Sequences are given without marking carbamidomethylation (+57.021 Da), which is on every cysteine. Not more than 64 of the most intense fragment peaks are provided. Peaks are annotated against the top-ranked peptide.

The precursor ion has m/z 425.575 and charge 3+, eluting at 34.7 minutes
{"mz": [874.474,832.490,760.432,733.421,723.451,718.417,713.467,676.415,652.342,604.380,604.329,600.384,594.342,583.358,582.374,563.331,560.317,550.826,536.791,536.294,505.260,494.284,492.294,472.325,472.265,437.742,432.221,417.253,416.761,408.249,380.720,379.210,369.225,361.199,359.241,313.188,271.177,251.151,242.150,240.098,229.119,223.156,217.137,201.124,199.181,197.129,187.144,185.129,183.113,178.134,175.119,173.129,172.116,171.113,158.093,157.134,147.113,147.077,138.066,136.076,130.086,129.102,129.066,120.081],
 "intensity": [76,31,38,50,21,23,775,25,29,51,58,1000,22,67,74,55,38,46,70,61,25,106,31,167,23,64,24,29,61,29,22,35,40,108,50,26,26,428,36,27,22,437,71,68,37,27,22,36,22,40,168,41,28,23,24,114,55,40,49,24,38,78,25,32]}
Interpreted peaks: 175.119 = y1 | 432.221 = y3 | 560.317 = y4 | 760.432 = y6 | 380.720 = y6++ | 874.474 = y7 | 437.742 = y7++ | 494.284 = y8++ | 550.826 = y9++ | 594.342 = y10++ | 158.093 = y1-NH3 | 147.077 = a2
Suggested sequence: SSIINSLKQER
Estimated probability: 0.90
Theoretical neutral mass: 1273.6990 Da; Bonds covered: 8 of 10; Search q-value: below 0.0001; Source protein: Guanine nucleotide-binding protein-like 3 (Gnl3, A0A9J7F2E1); Position in protein: 263-273; Observed mass: 1273.703 Da; Order not shown by the fragments: S6-L7, Q9-E10

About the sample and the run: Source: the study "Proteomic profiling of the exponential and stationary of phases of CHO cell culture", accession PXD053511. The sample originates from Cricetulus griseus. Experimental condition: strain: CHO-K1GS (non-antibody producing); material: cell pellet; medium: CD FortiCHO with 4 mM L-glutamine; treatment: cycloheximide before harvest; dose: 100 µg/ml for 5 min; time: 96 h (exponential phase). Digestion enzyme: trypsin. The spectra come from Orbitrap Eclipse, and fragmentation was by HCD.